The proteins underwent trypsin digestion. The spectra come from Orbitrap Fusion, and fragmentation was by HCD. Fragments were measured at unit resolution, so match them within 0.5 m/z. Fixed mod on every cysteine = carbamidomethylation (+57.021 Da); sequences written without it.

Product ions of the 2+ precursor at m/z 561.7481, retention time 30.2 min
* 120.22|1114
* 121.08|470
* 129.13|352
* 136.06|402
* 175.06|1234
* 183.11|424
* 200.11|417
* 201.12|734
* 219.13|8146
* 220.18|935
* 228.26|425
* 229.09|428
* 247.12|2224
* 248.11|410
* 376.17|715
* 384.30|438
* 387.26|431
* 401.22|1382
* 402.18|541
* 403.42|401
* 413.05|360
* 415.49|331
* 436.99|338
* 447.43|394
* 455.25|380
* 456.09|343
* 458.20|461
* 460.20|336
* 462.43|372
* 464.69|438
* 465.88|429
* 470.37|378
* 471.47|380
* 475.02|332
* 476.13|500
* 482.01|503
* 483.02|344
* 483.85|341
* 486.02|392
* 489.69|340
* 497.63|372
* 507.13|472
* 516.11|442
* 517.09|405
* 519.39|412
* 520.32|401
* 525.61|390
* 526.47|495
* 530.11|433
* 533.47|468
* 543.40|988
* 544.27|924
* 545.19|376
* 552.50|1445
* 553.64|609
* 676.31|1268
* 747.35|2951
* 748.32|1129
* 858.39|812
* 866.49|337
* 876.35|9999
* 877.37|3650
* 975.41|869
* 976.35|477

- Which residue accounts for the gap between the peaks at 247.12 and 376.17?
  The gap amounts to 129.05; the matching residue is glutamate (E) at residue mass 129.04.

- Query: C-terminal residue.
  R, that is, arginine.

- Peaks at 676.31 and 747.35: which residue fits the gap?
  The two peaks differ by 71.04; this matches alanine (A), residue mass 71.04.

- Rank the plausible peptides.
  FVEADCPER (prob. 99%)

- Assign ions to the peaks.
  175.06 [y1], 219.13 [a2], 229.09 [b2-18], 247.12 [b2], 376.17 [b3], 401.22 [y3], 552.50 [prec-18^2+], 676.31 [y5], 747.35 [y6], 748.32 [y6 M+1], 858.39 [y7-18], 876.35 [y7], 877.37 [y7 M+1], 975.41 [y8], 976.35 [y8 M+1]